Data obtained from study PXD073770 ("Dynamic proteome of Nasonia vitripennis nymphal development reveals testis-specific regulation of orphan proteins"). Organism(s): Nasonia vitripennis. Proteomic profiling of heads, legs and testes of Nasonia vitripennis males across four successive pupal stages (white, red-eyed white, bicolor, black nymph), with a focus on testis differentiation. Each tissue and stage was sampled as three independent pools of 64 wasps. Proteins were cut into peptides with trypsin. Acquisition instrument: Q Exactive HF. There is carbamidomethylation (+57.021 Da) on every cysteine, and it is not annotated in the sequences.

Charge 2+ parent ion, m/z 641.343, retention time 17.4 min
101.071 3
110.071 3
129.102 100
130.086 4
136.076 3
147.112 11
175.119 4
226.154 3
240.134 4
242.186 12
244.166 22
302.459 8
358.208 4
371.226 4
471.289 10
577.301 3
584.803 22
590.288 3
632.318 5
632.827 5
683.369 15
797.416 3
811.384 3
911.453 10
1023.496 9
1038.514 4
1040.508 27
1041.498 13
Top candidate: IKENNPDLNPK
Confidence: secure
PTMs: none; Elemental formula: C55H92N16O19; Intensity explained: 81%; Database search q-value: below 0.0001; Protein match: HMG box domain-containing protein (100114857, A0A7M7G3S8); Position in protein: 64-74; Stretches of unproven order: P6-D7
Ion assignments: 129.102: y1-H2O, 130.086: y1-NH3, 147.112: y1, 226.154: y2-H2O, 242.186: b2, 244.166: y2, 358.208: y3, 371.226: b3, 471.289: y4, 584.803: y10²⁺, 632.827: prec-NH3²⁺, 683.369: y6, 797.416: y7, 811.384: b7, 911.453: y8, 1038.514: b9, 1040.508: y9